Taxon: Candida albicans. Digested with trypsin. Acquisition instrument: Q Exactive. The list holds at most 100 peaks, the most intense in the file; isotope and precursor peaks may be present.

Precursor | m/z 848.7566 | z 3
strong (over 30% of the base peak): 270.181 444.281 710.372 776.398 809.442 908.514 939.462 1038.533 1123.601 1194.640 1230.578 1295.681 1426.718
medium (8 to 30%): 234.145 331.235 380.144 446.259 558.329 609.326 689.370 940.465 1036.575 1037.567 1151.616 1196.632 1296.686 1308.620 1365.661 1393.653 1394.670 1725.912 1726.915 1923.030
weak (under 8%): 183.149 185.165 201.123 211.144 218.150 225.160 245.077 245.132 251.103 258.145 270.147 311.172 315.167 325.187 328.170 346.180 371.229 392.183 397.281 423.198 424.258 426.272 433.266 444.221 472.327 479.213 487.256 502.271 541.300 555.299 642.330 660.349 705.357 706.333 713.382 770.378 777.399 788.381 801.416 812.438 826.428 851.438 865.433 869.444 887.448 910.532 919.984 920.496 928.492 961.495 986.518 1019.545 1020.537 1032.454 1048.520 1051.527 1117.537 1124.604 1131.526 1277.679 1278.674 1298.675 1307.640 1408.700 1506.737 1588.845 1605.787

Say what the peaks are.
234.145 → y(2)
444.281 → y(4)
558.329 → y(5)
689.370 → y(6)
776.398 → y(7)
939.462 → y(8)
1038.533 → y(9)
1151.616 → y(10)
713.382 → b(6)
887.448 → b(8)
444.221 → b(8)^2+
986.518 → b(9)
1230.578 → b(11)
1393.653 → b(12)
1506.737 → b(13)
1605.787 → b(14)
426.272 → y(4)-H2O
541.300 → y(5)-NH3
869.444 → b(8)-H2O
1365.661 → a(12)
325.187 → int(NPI)
392.183 → int(DYL)
777.399 → y(7) isotope
940.465 → y(8) isotope

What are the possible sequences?
VVKEQESSVEDYLVYSMNPISK
Confidence: 0.99
Not ruled out: n/a
Further peaks fit a co-eluting peptide: GVLMTASQVVTYDIAK (2+, m/z 848.45): y(2) 218.150, b(3) 270.181, y(3) 331.235, y(4) 446.259, b(5) 502.271, y(5) 609.326, y(6) 710.372, y(7) 809.442, y(8) 908.514, y(9) 1036.575, y(10) 1123.601, y(11) 1194.640, y(12) 1295.681, y(13) 1426.718